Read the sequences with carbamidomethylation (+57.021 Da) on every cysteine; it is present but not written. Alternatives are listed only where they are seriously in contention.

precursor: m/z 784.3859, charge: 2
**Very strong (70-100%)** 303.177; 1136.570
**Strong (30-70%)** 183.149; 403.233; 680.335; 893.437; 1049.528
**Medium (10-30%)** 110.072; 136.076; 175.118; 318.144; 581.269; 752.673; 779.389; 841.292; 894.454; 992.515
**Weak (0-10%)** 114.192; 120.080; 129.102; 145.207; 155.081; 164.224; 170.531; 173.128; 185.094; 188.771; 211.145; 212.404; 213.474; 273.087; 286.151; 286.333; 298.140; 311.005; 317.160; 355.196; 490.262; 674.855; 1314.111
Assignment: YGPLSGVNVVYDQR as its M+1 isotope [0.90]
Mods: none; Calculated mass: 1565.7838 Da; Matched intensity: 70%; Backbone bonds with an ion: 10 of 13; From protein: Transformer-2 protein homolog alpha (TRA2A, Q13595); Residues: 142-155; Measured neutral mass: 1566.757 Da (M+1 peak); Order taken from the database: Y1-P3, Y11-D12
Assignments: 175.118 y1 +R | 303.177 y2 +Q | 581.269 y4 +YD | 680.335 y5 +V | 779.389 y6 +V | 893.437 y7 +N | 992.515 y8 +V | 1049.528 y9 +G | 1136.570 y10 +S | 318.144 b3 +YGP | 286.151 y2-NH3 | 155.081 int GP | 183.149 int PL-CO | 211.145 int PL | 355.196 int GPLS | 136.076 Y immonium

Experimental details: Sampled organism(s): Homo sapiens. For digestion, trypsin was used. The technique used to fragment the peptides was HCD.